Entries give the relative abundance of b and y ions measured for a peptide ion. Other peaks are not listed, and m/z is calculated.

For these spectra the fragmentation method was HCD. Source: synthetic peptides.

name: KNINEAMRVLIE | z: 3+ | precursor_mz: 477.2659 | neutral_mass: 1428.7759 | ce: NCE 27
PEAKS
- 148.060  63 [y1]
- 243.145  2 [b2]
- 261.145  13 [y2]
- 300.161  1 [b5²⁺]
- 335.680  1 [b6²⁺]
- 356.229  3 [b3]
- 374.229  1 [y3]
- 470.272  2 [b4]
- 479.250  10 [b8²⁺]
- 528.785  34 [b9²⁺]
- 585.327  100 [b10²⁺]
- 599.315  6 [b5]
- 629.398  2 [y5]
- 641.869  45 [b11²⁺]
- 670.352  1 [b6]
- 760.439  7 [y6]
- 831.476  1 [y7]
- 957.493  1 [b8]
- 1056.562  1 [b9]
- 1169.646  2 [b10]
END

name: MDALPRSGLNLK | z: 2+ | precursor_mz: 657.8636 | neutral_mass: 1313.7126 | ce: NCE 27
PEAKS
- 147.113  21 [y1]
- 247.075  15 [b2]
- 260.197  12 [y2]
- 318.112  53 [b3]
- 374.240  4 [y3]
- 431.196  8 [b4]
- 442.769  13 [y8²⁺]
- 471.247  1 [b9²⁺]
- 487.324  1 [y4]
- 499.311  6 [y9²⁺]
- 528.269  10 [b10²⁺]
- 534.830  100 [y10²⁺]
- 544.345  1 [y5]
- 584.811  4 [b11²⁺]
- 592.343  8 [y11²⁺]
- 631.377  2 [y6]
- 684.350  2 [b6]
- 771.382  1 [b7]
- 787.478  1 [y7]
- 828.403  1 [b8]
- 884.531  35 [y8]
- 941.487  6 [b9]
- 997.615  3 [y9]
- 1055.530  21 [b10]
- 1068.652  4 [y10]
- 1168.614  15 [b11]
- 1183.679  4 [y11]
END

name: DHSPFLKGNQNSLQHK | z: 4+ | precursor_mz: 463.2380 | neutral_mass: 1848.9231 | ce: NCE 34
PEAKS
- 127.050  4 [b2²⁺]
- 142.589  2 [y2²⁺]
- 147.113  24 [y1]
- 206.619  1 [y3²⁺]
- 253.093  100 [b2]
- 263.161  5 [y4²⁺]
- 284.172  43 [y2]
- 292.627  1 [b5²⁺]
- 306.677  11 [y5²⁺]
- 332.835  1 [b9³⁺]
- 340.125  52 [b3]
- 363.698  2 [y6²⁺]
- 375.521  1 [b10³⁺]
- 385.207  2 [y10³⁺]
- 412.230  15 [y3]
- 422.902  1 [y11³⁺]
- 427.728  2 [y7²⁺]
- 437.178  8 [b4]
- 441.727  4 [b8²⁺]
- 442.546  2 [b12³⁺]
- 484.749  2 [y8²⁺]
- 498.749  17 [b9²⁺]
- 504.276  5 [y13³⁺]
- 513.260  6 [y9²⁺]
- 525.314  21 [y4]
- 533.286  2 [y14³⁺]
- 562.778  6 [b10²⁺]
- 568.613  1 [b15³⁺]
- 577.307  9 [y10²⁺]
- 584.246  20 [b5]
- 612.346  22 [y5]
- 619.799  2 [b11²⁺]
- 633.849  3 [y11²⁺]
- 663.315  1 [b12²⁺]
- 697.330  11 [b6]
- 707.383  3 [y12²⁺]
- 726.389  5 [y6]
- 825.425  1 [b7]
- 854.448  1 [y7]
- 882.447  1 [b8]
- 1025.512  1 [y9]
END

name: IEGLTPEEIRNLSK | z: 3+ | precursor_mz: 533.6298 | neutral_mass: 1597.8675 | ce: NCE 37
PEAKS
- 147.113  12 [y1]
- 234.145  14 [y2]
- 243.134  26 [b2]
- 300.155  19 [b3]
- 347.229  2 [y3]
- 365.732  1 [y6²⁺]
- 413.239  2 [b4]
- 430.253  3 [y7²⁺]
- 461.272  3 [y4]
- 494.775  4 [y8²⁺]
- 543.301  96 [y9²⁺]
- 593.825  24 [y10²⁺]
- 617.373  9 [y5]
- 678.878  11 [y12²⁺]
- 730.457  17 [y6]
- 743.399  4 [y13²⁺]
- 859.500  19 [y7]
- 988.542  20 [y8]
- 1085.595  100 [y9]
- 1186.643  10 [y10]
END

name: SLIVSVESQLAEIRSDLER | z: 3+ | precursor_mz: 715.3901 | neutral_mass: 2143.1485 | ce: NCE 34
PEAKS
- 175.119  41 [y1]
- 201.123  87 [b2]
- 304.162  7 [y2]
- 314.207  28 [b3]
- 413.276  6 [b4]
- 417.246  15 [y3]
- 532.273  5 [y4]
- 601.330  8 [y10²⁺]
- 665.360  6 [y11²⁺]
- 708.876  23 [y12²⁺]
- 773.397  32 [y13²⁺]
- 775.406  6 [y6]
- 822.931  22 [y14²⁺]
- 864.462  8 [b16²⁺]
- 866.447  100 [y15²⁺]
- 888.490  10 [y7]
- 915.981  74 [y16²⁺]
- 972.523  17 [y17²⁺]
END